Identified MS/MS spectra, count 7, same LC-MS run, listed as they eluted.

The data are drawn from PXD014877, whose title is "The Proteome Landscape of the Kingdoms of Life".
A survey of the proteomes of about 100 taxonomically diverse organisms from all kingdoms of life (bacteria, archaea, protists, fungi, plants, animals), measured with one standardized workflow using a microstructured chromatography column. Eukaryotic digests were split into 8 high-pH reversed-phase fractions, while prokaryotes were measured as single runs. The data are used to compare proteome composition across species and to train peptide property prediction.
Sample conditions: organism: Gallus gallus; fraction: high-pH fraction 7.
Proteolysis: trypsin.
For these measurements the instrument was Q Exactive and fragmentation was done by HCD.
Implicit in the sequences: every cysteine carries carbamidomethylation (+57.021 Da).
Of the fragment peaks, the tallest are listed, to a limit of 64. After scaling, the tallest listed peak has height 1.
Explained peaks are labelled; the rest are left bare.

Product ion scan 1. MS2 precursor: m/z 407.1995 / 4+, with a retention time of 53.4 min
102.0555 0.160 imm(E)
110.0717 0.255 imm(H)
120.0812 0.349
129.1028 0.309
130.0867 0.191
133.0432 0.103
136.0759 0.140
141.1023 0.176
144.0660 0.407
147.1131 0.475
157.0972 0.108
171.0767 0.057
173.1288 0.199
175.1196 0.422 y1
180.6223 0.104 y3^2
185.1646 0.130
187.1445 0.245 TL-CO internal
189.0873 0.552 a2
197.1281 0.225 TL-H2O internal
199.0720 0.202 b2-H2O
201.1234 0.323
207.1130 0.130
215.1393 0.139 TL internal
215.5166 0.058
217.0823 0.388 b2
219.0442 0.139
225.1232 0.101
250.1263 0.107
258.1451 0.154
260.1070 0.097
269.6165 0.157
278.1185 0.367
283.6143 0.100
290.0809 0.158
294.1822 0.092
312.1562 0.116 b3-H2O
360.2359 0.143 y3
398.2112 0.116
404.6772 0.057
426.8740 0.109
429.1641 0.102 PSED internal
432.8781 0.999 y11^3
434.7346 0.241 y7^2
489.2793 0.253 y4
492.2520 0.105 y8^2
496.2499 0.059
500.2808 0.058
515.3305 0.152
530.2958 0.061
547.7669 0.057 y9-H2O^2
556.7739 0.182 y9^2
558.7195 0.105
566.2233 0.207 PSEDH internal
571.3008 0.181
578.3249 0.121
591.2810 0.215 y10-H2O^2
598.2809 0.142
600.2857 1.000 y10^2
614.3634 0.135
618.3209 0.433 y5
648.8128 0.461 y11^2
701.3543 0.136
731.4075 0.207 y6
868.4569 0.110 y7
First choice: DTLPSEDHLEEGKR
Confidence: very strong
Molecular formula: C67H108N20O27
Explained intensity: 55%
Neutral mass: 1624.769 Da

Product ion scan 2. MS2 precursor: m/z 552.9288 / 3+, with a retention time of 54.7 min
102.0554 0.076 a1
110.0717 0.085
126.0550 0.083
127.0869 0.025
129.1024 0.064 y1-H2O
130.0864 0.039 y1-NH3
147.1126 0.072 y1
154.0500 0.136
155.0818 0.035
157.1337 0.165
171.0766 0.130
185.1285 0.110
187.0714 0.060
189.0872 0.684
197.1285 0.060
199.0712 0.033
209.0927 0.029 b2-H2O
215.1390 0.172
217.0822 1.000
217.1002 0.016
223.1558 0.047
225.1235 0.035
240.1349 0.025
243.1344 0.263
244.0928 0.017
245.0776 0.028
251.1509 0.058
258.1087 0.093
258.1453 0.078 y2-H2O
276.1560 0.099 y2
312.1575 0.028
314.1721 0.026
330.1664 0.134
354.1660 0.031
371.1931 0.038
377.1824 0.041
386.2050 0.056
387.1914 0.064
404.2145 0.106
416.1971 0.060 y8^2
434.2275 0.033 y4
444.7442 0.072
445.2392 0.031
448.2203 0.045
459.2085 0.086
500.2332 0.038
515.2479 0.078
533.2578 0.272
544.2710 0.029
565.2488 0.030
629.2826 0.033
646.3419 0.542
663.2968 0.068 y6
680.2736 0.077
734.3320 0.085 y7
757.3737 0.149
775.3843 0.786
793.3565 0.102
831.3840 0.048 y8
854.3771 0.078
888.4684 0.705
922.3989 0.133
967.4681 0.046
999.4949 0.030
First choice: EPVSAVGEGPANDTGEK
Confidence: strong
Molecular formula: C68H109N19O29
Explained intensity: 9%
Neutral mass: 1655.765 Da

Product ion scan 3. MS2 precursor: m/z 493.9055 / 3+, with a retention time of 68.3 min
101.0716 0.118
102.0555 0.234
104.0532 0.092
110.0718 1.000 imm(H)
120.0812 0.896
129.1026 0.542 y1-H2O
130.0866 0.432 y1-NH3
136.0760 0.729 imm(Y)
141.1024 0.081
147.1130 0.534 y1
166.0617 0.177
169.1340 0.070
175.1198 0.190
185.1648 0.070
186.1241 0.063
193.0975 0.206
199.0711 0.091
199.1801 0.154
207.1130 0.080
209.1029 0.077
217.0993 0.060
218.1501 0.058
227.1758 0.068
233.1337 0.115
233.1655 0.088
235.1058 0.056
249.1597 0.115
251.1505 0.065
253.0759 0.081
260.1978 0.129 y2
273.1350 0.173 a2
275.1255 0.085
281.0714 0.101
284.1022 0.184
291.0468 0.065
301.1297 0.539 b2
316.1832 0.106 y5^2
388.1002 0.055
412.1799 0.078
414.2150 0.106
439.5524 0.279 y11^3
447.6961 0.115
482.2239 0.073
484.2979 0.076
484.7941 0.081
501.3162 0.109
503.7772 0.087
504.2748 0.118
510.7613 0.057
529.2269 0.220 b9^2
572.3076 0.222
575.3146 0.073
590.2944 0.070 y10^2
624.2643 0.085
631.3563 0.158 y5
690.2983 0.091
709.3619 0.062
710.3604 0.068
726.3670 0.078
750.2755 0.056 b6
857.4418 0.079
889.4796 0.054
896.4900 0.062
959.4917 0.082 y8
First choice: YHGYDNVHAYLK
Confidence: very strong
Molecular formula: C69H94N18O19
Explained intensity: 48%
Neutral mass: 1478.695 Da

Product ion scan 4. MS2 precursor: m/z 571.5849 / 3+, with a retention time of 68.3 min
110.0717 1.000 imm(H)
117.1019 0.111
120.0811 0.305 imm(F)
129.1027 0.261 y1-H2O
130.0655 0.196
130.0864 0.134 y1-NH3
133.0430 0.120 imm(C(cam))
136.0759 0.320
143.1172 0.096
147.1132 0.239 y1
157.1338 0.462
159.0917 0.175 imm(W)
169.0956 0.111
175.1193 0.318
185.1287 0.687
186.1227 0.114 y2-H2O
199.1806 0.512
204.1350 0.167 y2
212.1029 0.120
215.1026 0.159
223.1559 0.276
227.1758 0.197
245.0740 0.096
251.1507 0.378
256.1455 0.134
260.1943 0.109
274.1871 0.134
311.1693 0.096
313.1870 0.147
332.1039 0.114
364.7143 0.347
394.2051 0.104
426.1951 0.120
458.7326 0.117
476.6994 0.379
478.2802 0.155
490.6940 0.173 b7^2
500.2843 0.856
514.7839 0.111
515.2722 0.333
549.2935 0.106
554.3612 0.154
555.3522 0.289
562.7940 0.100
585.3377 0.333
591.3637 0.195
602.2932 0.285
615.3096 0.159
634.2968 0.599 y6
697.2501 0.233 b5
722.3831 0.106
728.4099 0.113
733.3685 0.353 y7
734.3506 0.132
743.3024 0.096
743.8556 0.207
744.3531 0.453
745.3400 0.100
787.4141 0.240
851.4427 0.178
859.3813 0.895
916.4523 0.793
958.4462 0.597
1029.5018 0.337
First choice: FDHHCPWVGNCVGK
Confidence: strong
Molecular formula: C75H105N23O20S2
Explained intensity: 23%
Neutral mass: 1711.733 Da

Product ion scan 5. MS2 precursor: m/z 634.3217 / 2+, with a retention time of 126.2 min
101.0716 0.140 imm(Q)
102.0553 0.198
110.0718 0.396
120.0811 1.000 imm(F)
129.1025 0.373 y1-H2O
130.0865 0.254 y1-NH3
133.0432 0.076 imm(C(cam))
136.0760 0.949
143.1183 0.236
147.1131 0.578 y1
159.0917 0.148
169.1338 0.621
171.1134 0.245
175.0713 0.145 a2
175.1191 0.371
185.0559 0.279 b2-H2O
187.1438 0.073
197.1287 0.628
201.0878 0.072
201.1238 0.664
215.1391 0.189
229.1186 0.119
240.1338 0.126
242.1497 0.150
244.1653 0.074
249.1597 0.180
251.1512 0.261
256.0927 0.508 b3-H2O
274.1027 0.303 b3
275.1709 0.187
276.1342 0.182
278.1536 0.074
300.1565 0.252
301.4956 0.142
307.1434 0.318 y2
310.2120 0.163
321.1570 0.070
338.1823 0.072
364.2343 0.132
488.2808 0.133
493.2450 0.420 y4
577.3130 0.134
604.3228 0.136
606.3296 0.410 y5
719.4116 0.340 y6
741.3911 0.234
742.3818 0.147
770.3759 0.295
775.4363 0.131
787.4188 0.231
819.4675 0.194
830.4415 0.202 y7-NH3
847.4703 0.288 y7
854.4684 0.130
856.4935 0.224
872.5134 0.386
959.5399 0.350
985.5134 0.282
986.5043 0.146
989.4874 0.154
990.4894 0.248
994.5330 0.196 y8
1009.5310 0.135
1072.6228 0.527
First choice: DSAFQIISVCK
Confidence: very strong
Molecular formula: C55H90N14O18S
Explained intensity: 34%
Neutral mass: 1266.629 Da

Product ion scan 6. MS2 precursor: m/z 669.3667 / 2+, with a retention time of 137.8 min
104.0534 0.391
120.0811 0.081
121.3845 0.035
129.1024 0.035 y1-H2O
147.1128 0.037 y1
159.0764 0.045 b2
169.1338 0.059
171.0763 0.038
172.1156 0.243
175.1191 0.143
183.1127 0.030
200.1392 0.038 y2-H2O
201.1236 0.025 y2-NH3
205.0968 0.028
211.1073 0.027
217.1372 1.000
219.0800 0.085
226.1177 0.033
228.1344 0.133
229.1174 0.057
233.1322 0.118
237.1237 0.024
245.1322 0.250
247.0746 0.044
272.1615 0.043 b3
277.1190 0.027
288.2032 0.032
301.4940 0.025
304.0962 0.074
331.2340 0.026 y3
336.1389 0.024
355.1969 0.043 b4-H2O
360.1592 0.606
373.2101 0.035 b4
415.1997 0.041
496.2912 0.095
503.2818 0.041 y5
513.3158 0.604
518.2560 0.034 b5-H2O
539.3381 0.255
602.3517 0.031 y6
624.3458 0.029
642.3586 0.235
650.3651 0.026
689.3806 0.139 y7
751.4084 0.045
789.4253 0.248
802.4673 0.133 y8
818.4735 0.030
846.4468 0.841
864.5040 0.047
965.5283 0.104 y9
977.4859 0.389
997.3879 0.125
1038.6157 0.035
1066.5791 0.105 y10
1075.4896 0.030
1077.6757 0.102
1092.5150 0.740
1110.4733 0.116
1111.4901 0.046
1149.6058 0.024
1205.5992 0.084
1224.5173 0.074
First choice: TGLTYISVGDLAK
Confidence: strong
Molecular formula: C60H100N14O20
Explained intensity: 10%
Neutral mass: 1336.719 Da

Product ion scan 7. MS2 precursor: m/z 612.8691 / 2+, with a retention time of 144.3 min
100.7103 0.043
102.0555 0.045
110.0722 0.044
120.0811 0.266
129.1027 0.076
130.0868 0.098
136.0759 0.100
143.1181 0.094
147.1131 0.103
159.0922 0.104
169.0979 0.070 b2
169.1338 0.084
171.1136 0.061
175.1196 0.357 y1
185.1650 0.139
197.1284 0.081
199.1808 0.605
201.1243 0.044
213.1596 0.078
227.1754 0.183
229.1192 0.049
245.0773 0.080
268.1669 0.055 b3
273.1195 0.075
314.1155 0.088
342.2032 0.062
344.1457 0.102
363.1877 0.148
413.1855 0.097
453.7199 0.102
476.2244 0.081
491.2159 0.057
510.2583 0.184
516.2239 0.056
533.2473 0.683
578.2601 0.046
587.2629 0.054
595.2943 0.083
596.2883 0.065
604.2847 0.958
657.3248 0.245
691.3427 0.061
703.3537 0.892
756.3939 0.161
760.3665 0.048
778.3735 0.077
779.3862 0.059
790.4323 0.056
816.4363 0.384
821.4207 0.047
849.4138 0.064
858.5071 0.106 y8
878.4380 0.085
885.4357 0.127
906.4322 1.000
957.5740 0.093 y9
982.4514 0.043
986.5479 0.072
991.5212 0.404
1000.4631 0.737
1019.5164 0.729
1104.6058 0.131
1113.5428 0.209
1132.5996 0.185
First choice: APVVSVLVLDGR
Confidence: strong
Molecular formula: C55H97N15O16
Explained intensity: 6%
Neutral mass: 1223.724 Da
Likely interfering peptide: LLDEVFFSEK, 2+, precursor 613.82. Ions: 147.11 y1 | 227.18 b2 | 342.20 b3 | 363.19 y3 | 510.26 y4 | 657.32 y5 | 756.39 y6 | 885.44 y7 | 1000.46 y8 | 1113.54 y9